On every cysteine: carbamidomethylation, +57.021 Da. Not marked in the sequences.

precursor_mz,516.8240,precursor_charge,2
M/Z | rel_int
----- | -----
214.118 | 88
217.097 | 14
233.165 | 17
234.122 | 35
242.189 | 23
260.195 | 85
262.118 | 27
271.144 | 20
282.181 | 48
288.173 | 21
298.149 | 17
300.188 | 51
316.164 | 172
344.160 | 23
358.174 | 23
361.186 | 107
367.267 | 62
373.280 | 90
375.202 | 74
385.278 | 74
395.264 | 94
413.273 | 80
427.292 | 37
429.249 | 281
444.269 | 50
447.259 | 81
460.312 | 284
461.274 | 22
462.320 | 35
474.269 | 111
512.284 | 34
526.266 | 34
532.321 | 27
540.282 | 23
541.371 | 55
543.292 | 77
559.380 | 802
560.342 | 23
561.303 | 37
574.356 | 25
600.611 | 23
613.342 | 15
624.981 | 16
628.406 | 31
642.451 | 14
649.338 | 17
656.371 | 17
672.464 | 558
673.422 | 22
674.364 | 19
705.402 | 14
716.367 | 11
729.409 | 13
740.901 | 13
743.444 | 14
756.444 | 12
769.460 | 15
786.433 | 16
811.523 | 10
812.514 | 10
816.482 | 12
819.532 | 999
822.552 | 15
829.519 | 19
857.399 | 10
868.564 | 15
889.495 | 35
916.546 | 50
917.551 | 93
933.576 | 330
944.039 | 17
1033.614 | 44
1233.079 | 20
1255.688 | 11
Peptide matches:
* VNFLVSLLK 99%
Modified residues: none | Molecular formula: C50H85N11O12 | Error: -4.3 ppm | Species: Mus musculus | Order not fixed by the main ion series: L8-K9
Peak assignments: 260.195 y2+ +LK, 373.280 y3+ +L, 460.312 y4+ +S, 559.380 y5+ +V, 672.464 y6+ +L, 819.532 y7+ +F, 933.576 y8+ +N, 214.118 b2+ +VN, 361.186 b3+ +F, 474.269 b4+ +L, 541.371 y5-H2O+, 916.546 y8-NH3+, 344.160 b3-NH3+, 234.122 internal-NF-CO, 262.118 internal-NF, 375.202 internal-NFL, 413.273 internal-LVSL, 447.259 internal-FLVS

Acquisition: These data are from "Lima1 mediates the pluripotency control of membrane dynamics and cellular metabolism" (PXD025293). Species sampled: Mus musculus. The study examines the role of Lima1 in mouse embryos and pluripotent stem cells, including its control by the naive pluripotency circuit and its function in membrane blebbing and mitochondrial energetics. This proteomics dataset identifies potential Lima1 interactors by proximity-dependent biotinylation followed by enrichment of biotinylated peptides. Experimental condition: treatment: proximity-dependent biotinylation of Lima1 interactors; extract: anti-biotin antibody enrichment of biotinylated peptides. The digest was prepared with trypsin. The peptides were measured on timsTOF Pro. These are deconvoluted peaks, so an ion of higher charge, the precursor included, can appear at its 1+ m/z.